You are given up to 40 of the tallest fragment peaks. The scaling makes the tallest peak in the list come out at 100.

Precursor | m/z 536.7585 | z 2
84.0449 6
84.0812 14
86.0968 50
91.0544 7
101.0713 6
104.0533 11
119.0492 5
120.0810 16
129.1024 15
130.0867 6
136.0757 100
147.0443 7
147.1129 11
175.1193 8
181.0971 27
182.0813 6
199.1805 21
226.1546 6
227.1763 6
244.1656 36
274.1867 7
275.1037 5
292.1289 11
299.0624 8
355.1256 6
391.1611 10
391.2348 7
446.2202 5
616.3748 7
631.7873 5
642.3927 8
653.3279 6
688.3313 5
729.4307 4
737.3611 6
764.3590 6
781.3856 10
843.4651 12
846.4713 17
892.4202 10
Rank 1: YQQDFFPK (0.99)
PTMs: none | Elemental formula: C52H69N11O14 | Calculated mass: 1071.5025 Da | From protein: Epidermal growth factor receptor (EGFR, P00533) | Measured neutral mass: 1071.502 Da | Stretches of unproven order: Y1-Q2, D4-F5
Assignments:
* 84.0449 = imm Q-NH3
* 84.0812 = imm K-NH3
* 101.0713 = imm Q
* 120.0810 = imm F
* 129.1024 = y1-H2O+
* 130.0867 = y1-NH3+
* 136.0757 = imm Y
* 147.1129 = y1+
* 226.1546 = y2-H2O+
* 244.1656 = y2+
* 275.1037 = b2-NH3+
* 292.1289 = b2+
* 391.1611 = internal-QDF
* 391.2348 = y3+
* 446.2202 = y7-H2O++
* 653.3279 = y5+
* 764.3590 = y6-NH3+
* 781.3856 = y6+
* 892.4202 = y7-NH3+

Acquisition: Material from Homo sapiens was analysed. EGFR immunoprecipitation from cell lysates, digestion, LC-MS/MS on a Q Exactive for phosphorylation, ubiquitination and interactor analysis. Sample conditions: material: cells; genotype: wild type EGFR; extract: EGFR immunoprecipitate; method: AP-MS, Q Exactive. Fragmentation used: HCD.